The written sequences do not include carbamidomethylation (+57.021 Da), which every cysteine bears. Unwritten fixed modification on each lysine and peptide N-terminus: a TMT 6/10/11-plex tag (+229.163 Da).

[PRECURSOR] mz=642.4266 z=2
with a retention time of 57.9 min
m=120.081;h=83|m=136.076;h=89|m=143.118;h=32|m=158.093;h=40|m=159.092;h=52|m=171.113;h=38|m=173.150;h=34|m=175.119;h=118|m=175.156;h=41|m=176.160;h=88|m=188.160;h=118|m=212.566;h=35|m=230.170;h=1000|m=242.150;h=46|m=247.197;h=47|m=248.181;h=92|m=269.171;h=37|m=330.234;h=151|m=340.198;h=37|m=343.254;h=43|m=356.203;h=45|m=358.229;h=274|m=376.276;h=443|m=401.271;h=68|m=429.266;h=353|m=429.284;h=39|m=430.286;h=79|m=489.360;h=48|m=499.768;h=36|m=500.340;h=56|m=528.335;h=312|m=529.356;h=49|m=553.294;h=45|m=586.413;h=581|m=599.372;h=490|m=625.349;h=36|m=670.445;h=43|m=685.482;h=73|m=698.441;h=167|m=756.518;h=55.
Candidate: QAVAVPLK
Estimated confidence: confident, 99%
Could also be: none found
Elemental formula: C54[13C]8H108N12[15N]2O14 | Precursor mass error: +0.6 ppm | Share of listed intensity explained: 77% | Bond coverage: 7 of 7 | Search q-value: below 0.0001 | From protein: Formimidoyltransferase-cyclodeaminase (Ftcd, Q91XD4) | Position in protein: 446-453 | Precursor neutral mass: 1282.839 Da | Residues the ladder does not order: none
Assignments:
m=120.081;h=83 unassigned|m=136.076;h=89 unassigned|m=143.118;h=32 internal-AV-CO|m=158.093;h=40 unassigned|m=159.092;h=52 unassigned|m=171.113;h=38 internal-AV|m=173.150;h=34 unassigned|m=175.119;h=118 unassigned|m=175.156;h=41 unassigned|m=176.160;h=88 unassigned|m=188.160;h=118 unassigned|m=212.566;h=35 unassigned|m=230.170;h=1000 whole tag|m=242.150;h=46 internal-AVA|m=247.197;h=47 unassigned|m=248.181;h=92 unassigned|m=269.171;h=37 unassigned|m=330.234;h=151 a1|m=340.198;h=37 unassigned|m=343.254;h=43 unassigned|m=356.203;h=45 unassigned|m=358.229;h=274 b1|m=376.276;h=443 y1|m=401.271;h=68 a2|m=429.266;h=353 b2|m=429.284;h=39 unassigned|m=430.286;h=79 unassigned|m=489.360;h=48 y2|m=499.768;h=36 unassigned|m=500.340;h=56 a3|m=528.335;h=312 b3|m=529.356;h=49 unassigned|m=553.294;h=45 unassigned|m=586.413;h=581 y3|m=599.372;h=490 b4|m=625.349;h=36 unassigned|m=670.445;h=43 a5|m=685.482;h=73 y4|m=698.441;h=167 b5|m=756.518;h=55 y5.

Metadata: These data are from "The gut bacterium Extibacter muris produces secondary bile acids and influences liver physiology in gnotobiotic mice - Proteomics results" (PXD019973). The specimen is from Mus musculus. Digestion was done with trypsin. Instrument | Q Exactive HF.